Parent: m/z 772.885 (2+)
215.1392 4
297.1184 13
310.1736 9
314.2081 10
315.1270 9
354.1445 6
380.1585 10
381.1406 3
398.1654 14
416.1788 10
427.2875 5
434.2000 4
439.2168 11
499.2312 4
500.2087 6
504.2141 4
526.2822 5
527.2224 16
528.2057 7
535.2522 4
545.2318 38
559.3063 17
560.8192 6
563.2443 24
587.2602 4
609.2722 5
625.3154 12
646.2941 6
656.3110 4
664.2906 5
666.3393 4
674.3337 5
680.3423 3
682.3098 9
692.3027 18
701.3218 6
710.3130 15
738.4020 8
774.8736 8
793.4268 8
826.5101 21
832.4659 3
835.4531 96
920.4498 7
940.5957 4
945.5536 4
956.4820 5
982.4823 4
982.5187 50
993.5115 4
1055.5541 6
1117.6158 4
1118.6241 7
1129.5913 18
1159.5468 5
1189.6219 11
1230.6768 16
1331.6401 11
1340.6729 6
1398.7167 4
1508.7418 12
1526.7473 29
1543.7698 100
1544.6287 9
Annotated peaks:
| m/z | ion |
|---|---|
| 310.1736 | y2 +YK |
| 439.2168 | y3 +E |
| 625.3154 | y5 +SV |
| 738.4020 | y6 +L |
| 835.4531 | y7 +P |
| 982.5187 | y8 +F |
| 1129.5913 | y9 +F |
| 315.1270 | b3 +EGQ |
| 416.1788 | b4 +T |
| 563.2443 | b5 +F |
| 710.3130 | b6 +F |
| 920.4498 | b8 +PL |
| 1340.6729 | y11-18 |
| 297.1184 | b3-18 |
| 398.1654 | b4-18 |
| 545.2318 | b5-18 |
| 692.3027 | b6-18 |
| 535.2522 | a5 |
| 434.2000 | internal-GQTF |
| 526.2822 | internal-PLSVE |
Top candidate: EGQTFFPLSVEYK - 0.99
Modifications: none
Intensity explained: 47%
Bond coverage: 8 of 12
Source protein: Polyribonucleotide nucleotidyltransferase (pnp, B2UNA9)

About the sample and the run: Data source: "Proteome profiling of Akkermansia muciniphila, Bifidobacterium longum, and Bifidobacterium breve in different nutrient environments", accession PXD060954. Species: Akkermansia muciniphila ATCC BAA-835. Conditions of this sample: strain: ATCC BAA-835; treatment: monoculture; medium: BHI base medium; material: cell pellet; time: 24 h. Digest: trypsin. The data come from timsTOF Pro.